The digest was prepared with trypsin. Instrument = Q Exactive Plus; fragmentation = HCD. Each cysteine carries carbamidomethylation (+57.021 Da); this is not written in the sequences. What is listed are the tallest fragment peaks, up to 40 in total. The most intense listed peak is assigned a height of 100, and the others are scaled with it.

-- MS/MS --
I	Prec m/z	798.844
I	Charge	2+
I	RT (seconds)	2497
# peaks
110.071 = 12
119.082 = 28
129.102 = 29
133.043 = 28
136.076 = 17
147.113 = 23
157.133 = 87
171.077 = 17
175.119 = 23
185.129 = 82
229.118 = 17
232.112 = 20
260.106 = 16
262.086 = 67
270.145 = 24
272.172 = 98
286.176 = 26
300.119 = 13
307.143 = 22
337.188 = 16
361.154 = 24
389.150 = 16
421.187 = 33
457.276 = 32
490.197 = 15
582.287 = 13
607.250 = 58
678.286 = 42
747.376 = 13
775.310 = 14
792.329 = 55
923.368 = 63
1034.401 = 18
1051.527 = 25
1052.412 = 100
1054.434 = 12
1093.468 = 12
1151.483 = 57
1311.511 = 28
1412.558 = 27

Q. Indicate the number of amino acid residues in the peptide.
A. 14 residues.

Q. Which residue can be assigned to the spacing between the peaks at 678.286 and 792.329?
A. Gap: 114.043 | Match: asparagine (N) | Residue mass: 114.043

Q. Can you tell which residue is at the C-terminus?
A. That is lysine (K).

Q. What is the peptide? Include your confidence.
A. AITCVEMNAGENCK (99%)

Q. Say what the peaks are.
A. 147.113 (y1); 307.143 (y2); 421.187 (y3); 607.250 (y5); 678.286 (y6); 792.329 (y7); 923.368 (y8); 1052.412 (y9); 1151.483 (y10); 1311.511 (y11); 1412.558 (y12); 185.129 (b2); 286.176 (b3); 129.102 (y1-H2O); 775.310 (y7-NH3); 1034.401 (y9-H2O); 157.133 (a2); 229.118 (VE internal); 232.112 (CV-CO internal); 260.106 (CV internal); 262.086 (TC internal); 361.154 (TCV internal); 389.150 (CVE internal); 490.197 (TCVE internal); 133.043 (imm. C(cam))

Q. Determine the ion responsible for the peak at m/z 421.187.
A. Peak at m/z 421.187, assigned y3: the last 3 residues (NCK), charge 1+.